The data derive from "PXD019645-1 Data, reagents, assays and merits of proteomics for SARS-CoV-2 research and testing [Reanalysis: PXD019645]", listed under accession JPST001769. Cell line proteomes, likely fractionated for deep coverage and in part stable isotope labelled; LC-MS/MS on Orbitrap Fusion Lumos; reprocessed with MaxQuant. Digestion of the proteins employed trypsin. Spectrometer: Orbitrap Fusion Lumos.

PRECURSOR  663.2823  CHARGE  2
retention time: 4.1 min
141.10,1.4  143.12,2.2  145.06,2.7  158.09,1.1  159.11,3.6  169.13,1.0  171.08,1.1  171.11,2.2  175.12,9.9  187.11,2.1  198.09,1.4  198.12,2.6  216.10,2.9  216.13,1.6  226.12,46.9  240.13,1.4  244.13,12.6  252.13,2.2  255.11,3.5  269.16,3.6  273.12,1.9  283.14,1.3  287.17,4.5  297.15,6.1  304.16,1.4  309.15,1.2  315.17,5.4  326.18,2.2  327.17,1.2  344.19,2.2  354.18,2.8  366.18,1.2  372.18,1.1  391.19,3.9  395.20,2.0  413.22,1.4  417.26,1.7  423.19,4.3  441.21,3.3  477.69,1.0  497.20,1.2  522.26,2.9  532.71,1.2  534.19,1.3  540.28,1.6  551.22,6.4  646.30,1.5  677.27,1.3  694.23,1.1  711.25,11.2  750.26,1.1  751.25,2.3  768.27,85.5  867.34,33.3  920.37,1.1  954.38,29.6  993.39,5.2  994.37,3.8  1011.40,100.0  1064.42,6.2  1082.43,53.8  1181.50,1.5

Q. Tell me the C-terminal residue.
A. Residue: arginine (R).

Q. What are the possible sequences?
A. GSVAGSVGC[Carbamidomethyl]C[Carbamidomethyl]SER - 99%

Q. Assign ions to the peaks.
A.
143.12 int VA-CO
145.06 b2
158.09 y1-NH3
159.11 int SV-CO
171.11 int VA
175.12 y1
187.11 int SV
198.09 int AGS-H2O
216.10 int AGS
216.13 a3
226.12 b3-H2O
244.13 b3
287.17 a4
297.15 b4-H2O
304.16 y2
315.17 b4
344.19 a5
354.18 b5-H2O
372.18 b5
391.19 y3
441.21 b6-H2O
477.69 y8^2
497.20 y9-H2O^2
532.71 y10-H2O^2
534.19 y4-NH3
540.28 b7-H2O
551.22 y4
694.23 y5-NH3
711.25 y5
750.26 y6-H2O
751.25 y6-NH3
768.27 y6
867.34 y7
954.38 y8
993.39 y9-H2O
994.37 y9-NH3
1011.40 y9
1064.42 y10-H2O
1082.43 y10
1181.50 y11